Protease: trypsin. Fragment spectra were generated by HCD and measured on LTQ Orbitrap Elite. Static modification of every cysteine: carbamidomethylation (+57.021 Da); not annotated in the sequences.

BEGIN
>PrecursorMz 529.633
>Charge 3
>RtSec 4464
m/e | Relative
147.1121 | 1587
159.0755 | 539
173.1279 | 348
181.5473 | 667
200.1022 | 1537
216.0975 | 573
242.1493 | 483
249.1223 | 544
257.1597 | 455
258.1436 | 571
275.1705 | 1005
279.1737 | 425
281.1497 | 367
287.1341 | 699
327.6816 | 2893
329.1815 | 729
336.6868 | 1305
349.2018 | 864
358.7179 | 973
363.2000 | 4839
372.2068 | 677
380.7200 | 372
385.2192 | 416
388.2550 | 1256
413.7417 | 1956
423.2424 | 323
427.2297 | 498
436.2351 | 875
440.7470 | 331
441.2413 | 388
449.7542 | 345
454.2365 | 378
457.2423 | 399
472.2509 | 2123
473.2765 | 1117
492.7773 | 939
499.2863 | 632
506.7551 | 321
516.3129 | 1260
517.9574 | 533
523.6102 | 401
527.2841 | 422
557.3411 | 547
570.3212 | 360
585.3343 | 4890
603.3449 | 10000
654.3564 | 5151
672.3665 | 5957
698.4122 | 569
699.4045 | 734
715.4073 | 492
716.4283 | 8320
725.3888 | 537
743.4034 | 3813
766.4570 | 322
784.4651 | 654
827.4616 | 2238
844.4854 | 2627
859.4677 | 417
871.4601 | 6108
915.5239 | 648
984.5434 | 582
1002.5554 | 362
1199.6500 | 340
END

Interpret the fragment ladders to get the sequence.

Precursor m/z 529.633, charge 3+, neutral mass 1585.877 Da.

Stepping through the y ions from the C-terminus, beginning from water plus a proton (19.018):
y1 147.1121: +128.0943 = K
y2 275.1705: +128.0584 = Q
y3 388.2550: +113.0845 = L/I
y4 516.3129: +128.0579 = Q
y5 603.3449: +87.0320 = S
y6 716.4283: +113.0834 = L/I
y7 844.4854: +128.0571 = Q
y8 915.5239: +71.0385 = A
y9 1002.5554: +87.0315 = S
Whole peptide (MH+) minus the last y ion: 584.33 = a stretch of undetermined residues

We read the b series from the N-terminus, starting from a proton (1.007):
b ion 385.2192: +384.2119 = a stretch of undetermined residues
b ion 472.2509: +87.0317 = S
b ion 585.3343: +113.0834 = L/I
b ion 672.3665: +87.0322 = S
b ion 743.4034: +71.0369 = A
b ion 871.4601: +128.0567 = Q
b ion 984.5434: +113.0833 = L/I

Result: (384.2119 Da)SLSAQLSQLQK, incomplete where a mass is shown. Each L may be isoleucine.

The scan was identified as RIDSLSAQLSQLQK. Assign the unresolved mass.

384.2119 Da is RID, whose residues add up to 384.212.
The whole peptide comes to 1585.879 Da, against 1585.877 measured.

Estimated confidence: near certain, 99%
Peak assignments:
- 147.1121: y1
- 159.0755: int SA
- 200.1022: int AQ
- 216.0975: int SQ
- 242.1493: int QL
- 257.1597: y2-H2O
- 258.1436: y2-NH3
- 275.1705: y2
- 287.1341: int SAQ
- 327.6816: b6-H2O++
- 329.1815: int QLS
- 336.6868: b6++
- 358.7179: y6++
- 363.2000: b7-H2O++
- 372.2068: b7++
- 385.2192: b3
- 388.2550: y3
- 413.7417: y7-H2O++
- 427.2297: b8-H2O++
- 436.2351: b8++
- 449.7542: y8-NH3++
- 454.2365: b4-H2O
- 457.2423: int QLSQ
- 472.2509: b4
- 492.7773: b9++
- 499.2863: y4-NH3
- 516.3129: y4
- 527.2841: b10-H2O++
- 557.3411: a5
- 585.3343: b5
- 603.3449: y5
- 654.3564: b6-H2O
- 672.3665: b6
- 698.4122: y6-H2O
- 699.4045: y6-NH3
- 715.4073: a7
- 716.4283: y6
- 725.3888: b7-H2O
- 743.4034: b7
- 827.4616: y7-NH3
- 844.4854: y7
- 871.4601: b8
- 915.5239: y8
- 984.5434: b9
- 1002.5554: y9